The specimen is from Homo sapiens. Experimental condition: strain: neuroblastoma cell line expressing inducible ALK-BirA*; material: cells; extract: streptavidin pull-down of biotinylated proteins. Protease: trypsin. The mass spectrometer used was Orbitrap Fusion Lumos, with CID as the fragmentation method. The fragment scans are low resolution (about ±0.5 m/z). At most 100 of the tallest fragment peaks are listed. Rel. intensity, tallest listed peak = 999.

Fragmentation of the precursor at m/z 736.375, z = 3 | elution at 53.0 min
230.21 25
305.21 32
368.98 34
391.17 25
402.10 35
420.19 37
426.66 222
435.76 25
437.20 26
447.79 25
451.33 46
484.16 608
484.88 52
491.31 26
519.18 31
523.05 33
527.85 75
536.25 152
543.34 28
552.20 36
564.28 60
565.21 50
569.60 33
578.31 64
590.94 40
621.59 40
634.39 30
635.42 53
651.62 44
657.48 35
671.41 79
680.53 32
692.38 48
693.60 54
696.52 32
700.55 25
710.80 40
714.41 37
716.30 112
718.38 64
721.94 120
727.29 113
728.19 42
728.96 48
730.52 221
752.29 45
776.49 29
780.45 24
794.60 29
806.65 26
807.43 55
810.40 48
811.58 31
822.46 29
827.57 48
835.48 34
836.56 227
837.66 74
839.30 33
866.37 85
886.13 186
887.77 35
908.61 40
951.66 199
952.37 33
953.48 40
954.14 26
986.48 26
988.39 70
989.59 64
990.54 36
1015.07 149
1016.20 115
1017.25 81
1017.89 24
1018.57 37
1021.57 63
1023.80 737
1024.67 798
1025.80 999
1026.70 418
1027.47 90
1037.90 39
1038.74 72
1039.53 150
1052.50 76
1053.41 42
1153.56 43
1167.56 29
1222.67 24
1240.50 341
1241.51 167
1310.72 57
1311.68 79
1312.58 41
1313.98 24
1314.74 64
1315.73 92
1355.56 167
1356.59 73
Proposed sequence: [+304.2071]-K[+304.2071]DDSTWNSEVMMR - 0.99
Mods: a TMTpro tag on the N-terminus and a TMTpro tag on K1
Chemical formula: C81[13C]14H153N21[15N]4O30S2
Theoretical neutral mass: 2206.1008 Da
Explained intensity: 31%
Bond coverage: 9 of 12
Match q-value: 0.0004
Protein: Sp110 nuclear body protein (SP110, Q9HB58)
Taxon: Homo sapiens
Neutral mass: 2206.103 Da
Explained peaks: 426.66: b2(2+), 437.20: y3, 484.16: b3(2+), 536.25: y4, 727.29: y12-NH3(2+) or y12-H2O(2+), 730.52: p-H2O(3+), 752.29: y6, 836.56: b9(2+), 866.37: y7, 886.13: b10(2+), 951.66: b11(2+), 1052.50: y8, 1053.41: y8 M+1, 1153.56: y9, 1240.50: y10, 1241.51: y10 M+1, 1355.56: y11, 1356.59: y11 M+1